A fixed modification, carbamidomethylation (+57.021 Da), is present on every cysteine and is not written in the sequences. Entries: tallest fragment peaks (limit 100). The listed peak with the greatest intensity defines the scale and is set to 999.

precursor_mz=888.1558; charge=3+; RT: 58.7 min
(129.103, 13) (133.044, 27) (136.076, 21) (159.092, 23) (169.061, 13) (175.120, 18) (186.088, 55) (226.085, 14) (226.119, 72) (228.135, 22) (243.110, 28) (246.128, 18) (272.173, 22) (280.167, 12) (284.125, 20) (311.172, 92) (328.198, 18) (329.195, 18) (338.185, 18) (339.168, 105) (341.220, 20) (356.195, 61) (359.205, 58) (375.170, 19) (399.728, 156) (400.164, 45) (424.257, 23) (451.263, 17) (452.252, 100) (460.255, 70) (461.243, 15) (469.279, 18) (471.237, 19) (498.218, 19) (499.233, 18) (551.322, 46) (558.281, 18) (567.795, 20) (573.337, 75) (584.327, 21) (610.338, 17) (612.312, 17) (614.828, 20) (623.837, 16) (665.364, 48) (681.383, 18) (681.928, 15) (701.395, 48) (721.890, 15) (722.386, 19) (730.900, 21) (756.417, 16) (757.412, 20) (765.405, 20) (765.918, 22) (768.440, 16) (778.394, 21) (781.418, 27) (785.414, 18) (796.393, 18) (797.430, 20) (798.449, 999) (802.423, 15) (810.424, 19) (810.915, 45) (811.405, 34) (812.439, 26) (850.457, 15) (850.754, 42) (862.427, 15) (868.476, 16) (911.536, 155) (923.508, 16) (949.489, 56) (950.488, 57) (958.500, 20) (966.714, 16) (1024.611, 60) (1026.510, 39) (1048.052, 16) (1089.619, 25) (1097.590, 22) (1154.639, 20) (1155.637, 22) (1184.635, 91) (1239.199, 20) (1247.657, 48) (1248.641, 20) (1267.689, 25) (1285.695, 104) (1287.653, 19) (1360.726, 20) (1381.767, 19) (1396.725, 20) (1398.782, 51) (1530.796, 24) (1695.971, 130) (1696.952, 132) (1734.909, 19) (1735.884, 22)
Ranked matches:
1. QGGLLVN[Deamidated]FHPSILTCLLPQLTSPR: fairly high, 90%
Chemical formula: C120H196N32O34S | Precursor error: +5.4 ppm | Protein: Cullin-associated NEDD8-dissociated protein 1 (CAND1, Q86VP6) | Position in protein: 165-188 | Organism: Homo sapiens | Precursor neutral mass: 2661.446 Da
Peak labels:
m/z 175.120: y(1)
m/z 272.173: y(2)
m/z 359.205: y(3)
m/z 460.255: y(4)
m/z 573.337: y(5)
m/z 701.395: y(6)
m/z 798.449: y(7)
m/z 399.728: y(7)++
m/z 911.536: y(8)
m/z 1024.611: y(9)
m/z 1184.635: y(10)
m/z 1285.695: y(11)
m/z 1398.782: y(12)
m/z 1695.971: y(15)
m/z 1048.052: y(18)++
m/z 1097.590: y(19)++
m/z 1239.199: y(22)++
m/z 1267.689: y(23)++
m/z 186.088: b(2)
m/z 243.110: b(3)
m/z 356.195: b(4)
m/z 469.279: b(5)
m/z 781.418: y(7)-NH3
m/z 1381.767: y(12)-NH3
m/z 169.061: b(2)-NH3
m/z 226.085: b(3)-NH3
m/z 338.185: b(4)-H2O
m/z 339.168: b(4)-NH3
m/z 451.263: b(5)-H2O
m/z 452.252: b(5)-NH3
m/z 551.322: b(6)-NH3
m/z 665.364: b(7)-H2O
m/z 812.439: b(8)-H2O
m/z 949.489: b(9)-H2O
m/z 950.488: b(9)-NH3
m/z 1247.657: b(12)-NH3
m/z 623.837: b(12)-H2O++
m/z 1360.726: b(13)-NH3
m/z 730.900: b(14)-H2O++
m/z 810.915: b(15)-H2O++
m/z 811.405: b(15)-NH3++
m/z 1734.909: b(16)-NH3
m/z 328.198: a(4)
m/z 226.119: internal-PQ
m/z 228.135: internal-GGL
m/z 341.220: internal-GGLL
m/z 375.170: internal-LTC
m/z 400.164: internal-N[Deamidated]FH
m/z 499.233: internal-VN[Deamidated]FH
m/z 133.044: C(cam) immonium

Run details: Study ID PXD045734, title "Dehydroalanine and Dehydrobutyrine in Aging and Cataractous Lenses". The sample is from Homo sapiens. Recorded for this sample: material: lens fiber cells; extract: urea-insoluble fraction; lens region: inner nucleus. Proteins were cut into peptides with trypsin. The instrument in this experiment was Q Exactive; ions were fragmented by HCD.